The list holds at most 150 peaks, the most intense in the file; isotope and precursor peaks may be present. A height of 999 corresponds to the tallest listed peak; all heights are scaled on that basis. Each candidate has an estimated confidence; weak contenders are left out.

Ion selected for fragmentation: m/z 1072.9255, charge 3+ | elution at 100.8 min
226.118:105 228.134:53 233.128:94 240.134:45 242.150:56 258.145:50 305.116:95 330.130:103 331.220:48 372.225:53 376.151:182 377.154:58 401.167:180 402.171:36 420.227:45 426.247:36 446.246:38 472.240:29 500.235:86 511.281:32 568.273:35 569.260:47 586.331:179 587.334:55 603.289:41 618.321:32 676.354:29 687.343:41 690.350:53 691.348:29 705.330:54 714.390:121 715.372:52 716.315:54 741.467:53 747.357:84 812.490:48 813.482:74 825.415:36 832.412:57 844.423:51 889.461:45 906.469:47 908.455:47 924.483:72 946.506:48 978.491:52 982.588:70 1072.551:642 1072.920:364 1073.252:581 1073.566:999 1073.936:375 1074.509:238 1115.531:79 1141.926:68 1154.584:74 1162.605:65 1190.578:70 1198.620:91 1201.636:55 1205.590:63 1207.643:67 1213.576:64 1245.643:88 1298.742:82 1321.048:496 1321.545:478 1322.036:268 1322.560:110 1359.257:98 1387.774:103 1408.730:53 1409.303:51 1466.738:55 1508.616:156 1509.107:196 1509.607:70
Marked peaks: 330.13 -> b3 | 401.17 -> b4 | 402.17 -> b4 isotope | 472.24 -> a5 | 500.24 -> b5 | 569.26 -> b6-H2O | 690.35 -> b13²⁺ | 716.32 -> b7-H2O | 741.47 -> y6 | 747.36 -> b15²⁺ | 812.49 -> y7 | 832.41 -> b17²⁺ | 982.59 -> y9 | 1072.92 -> precursor³⁺ | 1073.25 -> precursor³⁺ isotope | 1359.26 -> y27²⁺
Candidate peptides:
  (ac)-TDAAVSFAKDFLAGGVAAAISKTAVAPIERVK (confidence 0.90)
Modifications: acetylation on the N-terminus | Calculated mass: 3215.7554 Da | Precursor error: -0.2 ppm | Share of listed intensity explained: 21% | Backbone bonds with an ion: 9 of 31 | Protein match: ADP/ATP translocase 2 (Slc25a5, P51881) | Protein positions: 2-33 | Species: Mus musculus | Order not fixed by the main ion series: T1-A3, S6-A13, V16-A17, A18-T23, A24-V25, P27-K32

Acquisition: The sample is from Mus musculus. Experimental condition: material: nuclear extract; extract: GFP-trap immunoprecipitate. Proteins were proteolysed with trypsin. Note that the data were acquired on Q Exactive HF-X with HCD fragmentation.